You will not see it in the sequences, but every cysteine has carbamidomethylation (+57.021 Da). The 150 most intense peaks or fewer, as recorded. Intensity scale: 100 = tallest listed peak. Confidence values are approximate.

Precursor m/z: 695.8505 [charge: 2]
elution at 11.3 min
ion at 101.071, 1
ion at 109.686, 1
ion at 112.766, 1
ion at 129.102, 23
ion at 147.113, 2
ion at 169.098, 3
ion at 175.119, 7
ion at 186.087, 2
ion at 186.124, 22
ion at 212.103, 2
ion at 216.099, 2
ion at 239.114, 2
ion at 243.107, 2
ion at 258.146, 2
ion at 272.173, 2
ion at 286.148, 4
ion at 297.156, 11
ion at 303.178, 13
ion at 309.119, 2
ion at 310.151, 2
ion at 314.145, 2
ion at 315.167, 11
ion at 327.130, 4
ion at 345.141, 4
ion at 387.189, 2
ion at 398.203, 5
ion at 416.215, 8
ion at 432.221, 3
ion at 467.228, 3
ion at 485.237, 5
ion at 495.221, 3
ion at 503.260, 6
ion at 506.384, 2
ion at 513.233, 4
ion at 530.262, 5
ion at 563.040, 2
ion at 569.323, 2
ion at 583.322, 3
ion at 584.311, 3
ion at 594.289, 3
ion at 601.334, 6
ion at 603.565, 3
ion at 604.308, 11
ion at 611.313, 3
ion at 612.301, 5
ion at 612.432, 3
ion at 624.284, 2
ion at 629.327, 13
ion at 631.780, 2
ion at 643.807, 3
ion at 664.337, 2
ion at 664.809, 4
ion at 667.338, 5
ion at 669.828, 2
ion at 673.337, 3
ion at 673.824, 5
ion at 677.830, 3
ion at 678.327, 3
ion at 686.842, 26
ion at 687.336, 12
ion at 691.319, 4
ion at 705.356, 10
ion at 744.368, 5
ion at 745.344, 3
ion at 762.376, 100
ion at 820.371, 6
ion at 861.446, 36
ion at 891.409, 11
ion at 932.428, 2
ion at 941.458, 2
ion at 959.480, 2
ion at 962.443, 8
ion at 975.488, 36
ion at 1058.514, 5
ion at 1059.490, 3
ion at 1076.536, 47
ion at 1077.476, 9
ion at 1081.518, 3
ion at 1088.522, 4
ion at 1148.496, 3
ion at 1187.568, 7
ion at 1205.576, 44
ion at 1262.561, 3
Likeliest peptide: GKETNVGTTAEQR
Confidence: 0.99
Elemental formula: C55H95N19O23; Theoretical neutral mass: 1389.6848 Da; Mass error: +1.2 ppm; Bond coverage: 12 of 12; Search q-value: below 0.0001; Source protein: Hydrolase, NUDIX family protein (TGME49_227450, S8GFM7); Location: 1535-1547; Taxon: Toxoplasma gondii; Observed mass: 1389.686 Da; Stretches of unproven order: none
Interpreted peaks: immonium Q 101.07, b2-17 169.10, y1 175.12, b2 186.12, internal-TN 216.10, internal-KE 258.15, y2-17 286.15, b3-18 297.16, y2 303.18, b3 315.17, internal-ETN-18 327.13, internal-ETN 345.14, b4-18 398.20, b4 416.22, y3 432.22, y4 503.26, b5-17 513.23, b5 530.26, y11-18^2 594.29, a6 601.33, y5 604.31, b6-18 611.31, b6-17 612.30, b6 629.33, y12^2 667.34, parent-18^2 686.84, y6 705.36, y7-18 744.37, y7-17 745.34, y7 762.38, y8 861.45, b10 959.48, y9 975.49, y10-18 1058.51, y10 1076.54, b11 1088.52, y11-18 1187.57, y11 1205.58

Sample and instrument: Derived from Toxoplasma gondii ME49. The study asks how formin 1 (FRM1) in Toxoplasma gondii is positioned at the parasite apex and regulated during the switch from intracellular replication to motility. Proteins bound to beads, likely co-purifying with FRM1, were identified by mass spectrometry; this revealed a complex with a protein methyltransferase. Sample conditions: strain: ME49; extract: in-gel tryptic digest. Peptides were generated by digestion with trypsin. Instrument for these spectra: Orbitrap Eclipse.